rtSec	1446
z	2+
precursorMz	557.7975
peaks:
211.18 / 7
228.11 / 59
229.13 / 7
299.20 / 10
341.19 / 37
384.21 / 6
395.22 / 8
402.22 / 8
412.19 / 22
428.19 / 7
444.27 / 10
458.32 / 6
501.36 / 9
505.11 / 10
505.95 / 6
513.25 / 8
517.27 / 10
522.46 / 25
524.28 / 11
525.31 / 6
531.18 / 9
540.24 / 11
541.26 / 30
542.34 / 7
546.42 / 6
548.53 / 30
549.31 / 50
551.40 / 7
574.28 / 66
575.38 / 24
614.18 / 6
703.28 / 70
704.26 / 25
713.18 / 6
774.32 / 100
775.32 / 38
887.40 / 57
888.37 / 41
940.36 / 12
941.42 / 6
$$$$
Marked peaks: [(402.22, "y3 +QVR"), (517.27, "y4 +D"), (574.28, "y5 +G"), (703.28, "y6 +E"), (774.32, "y7 +A"), (887.40, "y8 +I"), (444.27, "y8^2"), (501.36, "y9^2 +N"), (228.11, "b2 +IN"), (341.19, "b3 +I"), (412.19, "b4 +A"), (541.26, "b5 +E"), (713.18, "b7 +GD"), (940.36, "b9 +QV"), (211.18, "b2-NH3"), (395.22, "b4-NH3"), (524.28, "b5-NH3"), (513.25, "a5"), (548.53, "precursor-H2O^2"), (542.34, "b5 M+1"), (575.38, "y5 M+1"), (704.26, "y6 M+1"), (775.32, "y7 M+1"), (888.37, "y8 M+1"), (941.42, "b9 M+1")]
Matches:
- INIAEGDQVR 99%
Modifications: none
Formula: C46H79N15O17
Explained intensity: 80%
Observed mass: 1113.580 Da
Order not fixed by the main ion series: Q8-V9

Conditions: Source organism: Eubacterium limosum. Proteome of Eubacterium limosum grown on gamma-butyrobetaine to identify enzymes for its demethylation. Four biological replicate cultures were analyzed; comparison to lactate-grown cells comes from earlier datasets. Recorded for this sample: strain: ATCC 8486; genome: CP019962.1; material: cells; treatment: gamma-butyrobetaine as growth substrate; dose: 50 mM; medium: defined anaerobic low salt medium. The protease here was trypsin. Recorded on Orbitrap Fusion. Fragment masses are of low resolution, good to about 0.5 m/z.